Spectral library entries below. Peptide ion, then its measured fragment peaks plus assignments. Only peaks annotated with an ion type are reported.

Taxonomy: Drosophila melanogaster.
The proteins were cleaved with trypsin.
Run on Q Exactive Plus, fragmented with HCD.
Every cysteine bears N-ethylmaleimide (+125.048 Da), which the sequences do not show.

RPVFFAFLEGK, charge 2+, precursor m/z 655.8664
102.055 20 imm(E)
120.081 68 imm(F)
129.102 56 y1-H2O
130.086 27 y1-NH3
147.113 42 y1
186.124 22 y2-H2O
187.108 7 y2-NH3
204.134 100 y2
315.166 37 y3-H2O
333.177 21 y3
433.239 10 b7++
446.262 11 y4
593.329 8 y5
646.861 15 prec-H2O++
647.363 17 b5
718.404 18 b6
865.473 42 b7
950.563 16 a8
978.555 37 b8
1079.604 14 a9
1107.597 56 b9
1154.624 11 y10
1164.623 22 b10
Confidence in the match: 99%